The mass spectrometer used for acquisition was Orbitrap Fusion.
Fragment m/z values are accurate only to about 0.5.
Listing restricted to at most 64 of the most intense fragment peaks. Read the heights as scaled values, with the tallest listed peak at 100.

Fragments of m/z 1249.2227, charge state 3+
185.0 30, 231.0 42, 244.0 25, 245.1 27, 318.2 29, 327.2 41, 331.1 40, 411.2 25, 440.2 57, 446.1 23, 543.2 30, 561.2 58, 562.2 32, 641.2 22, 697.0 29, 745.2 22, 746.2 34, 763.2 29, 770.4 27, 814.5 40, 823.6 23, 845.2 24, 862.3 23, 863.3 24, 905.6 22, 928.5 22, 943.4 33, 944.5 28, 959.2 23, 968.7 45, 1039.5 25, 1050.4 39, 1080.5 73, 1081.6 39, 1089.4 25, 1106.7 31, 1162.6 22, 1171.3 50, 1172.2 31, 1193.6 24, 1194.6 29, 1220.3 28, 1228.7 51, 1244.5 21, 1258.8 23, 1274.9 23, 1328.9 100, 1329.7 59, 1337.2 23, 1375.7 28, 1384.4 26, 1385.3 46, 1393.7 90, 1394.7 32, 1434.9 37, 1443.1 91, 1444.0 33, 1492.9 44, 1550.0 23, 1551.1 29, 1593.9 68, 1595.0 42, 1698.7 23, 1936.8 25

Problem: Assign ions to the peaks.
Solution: 231.0 is b2; 318.2 is b3; 327.2 is y3; 440.2 is y4; 561.2 is b5; 697.0 is y12²⁺; 745.2 is b7-H2O; 746.2 is b7-NH3; 763.2 is b7; 770.4 is y13²⁺; 814.5 is y7; 845.2 is b8-NH3; 862.3 is b8; 943.4 is y8; 968.7 is y17²⁺; 1050.4 is y18²⁺; 1080.5 is y9; 1081.6 is y9 13C; 1106.7 is y19²⁺; 1171.3 is y20²⁺; 1193.6 is y10; 1228.7 is y21²⁺; 1328.9 is y23²⁺; 1375.7 is y12-NH3; 1443.1 is y25²⁺; 1550.0 is y27²⁺

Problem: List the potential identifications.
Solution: {"DDSNESDVVESLDEIYHTGTFAQIHEMQDLGDK(+8)": "confident"}